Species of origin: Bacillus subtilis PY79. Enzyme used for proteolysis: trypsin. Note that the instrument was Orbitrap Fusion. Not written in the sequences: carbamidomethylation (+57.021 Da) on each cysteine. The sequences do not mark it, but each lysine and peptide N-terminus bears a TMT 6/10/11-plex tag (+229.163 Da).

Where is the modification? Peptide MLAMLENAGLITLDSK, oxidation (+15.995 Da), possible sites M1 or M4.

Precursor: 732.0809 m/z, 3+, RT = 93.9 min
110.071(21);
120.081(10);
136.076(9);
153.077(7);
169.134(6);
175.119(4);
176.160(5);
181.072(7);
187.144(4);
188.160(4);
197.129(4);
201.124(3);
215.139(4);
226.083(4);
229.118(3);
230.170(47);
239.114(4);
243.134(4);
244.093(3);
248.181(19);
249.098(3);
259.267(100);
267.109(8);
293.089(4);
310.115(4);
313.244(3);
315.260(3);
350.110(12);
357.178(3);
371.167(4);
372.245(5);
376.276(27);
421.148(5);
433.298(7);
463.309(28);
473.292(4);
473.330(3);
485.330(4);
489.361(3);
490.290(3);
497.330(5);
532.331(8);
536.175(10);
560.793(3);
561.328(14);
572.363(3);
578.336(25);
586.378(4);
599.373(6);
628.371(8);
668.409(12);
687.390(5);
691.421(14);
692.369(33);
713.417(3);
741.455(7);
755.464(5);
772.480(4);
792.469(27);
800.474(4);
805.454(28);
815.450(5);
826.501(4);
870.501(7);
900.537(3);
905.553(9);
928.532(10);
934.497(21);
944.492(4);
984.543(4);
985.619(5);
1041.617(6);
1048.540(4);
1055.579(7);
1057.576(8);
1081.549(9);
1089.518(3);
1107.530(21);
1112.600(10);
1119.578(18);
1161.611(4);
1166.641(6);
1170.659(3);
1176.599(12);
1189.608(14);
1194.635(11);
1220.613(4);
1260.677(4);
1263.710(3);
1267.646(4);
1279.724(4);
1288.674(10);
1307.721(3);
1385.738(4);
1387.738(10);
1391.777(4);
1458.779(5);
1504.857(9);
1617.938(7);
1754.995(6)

It sits on M1: M[+15.9949]LAMLENAGLITLDSK. b2 at 490.290 and b3 at 561.328 can be explained by M1 but not by M4.

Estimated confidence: 99%
What each peak is: 376.276 y1, 463.309 y2, 578.336 y3, 691.421 y4, 792.469 y5, 905.553 y6, 490.290 b2, 561.328 b3, 692.369 b4, 805.454 b5, 934.497 b6, 1048.540 b7, 1119.578 b8, 1176.599 b9, 497.330 b3-CH4SO, 628.371 b4-CH4SO, 741.455 b5-CH4SO, 870.501 b6-CH4SO, 984.543 b7-CH4SO, 1055.579 b8-CH4SO, 1112.600 b9-CH4SO, 1385.738 b11-NH3, 357.178 internal LEN, 230.170 tag ion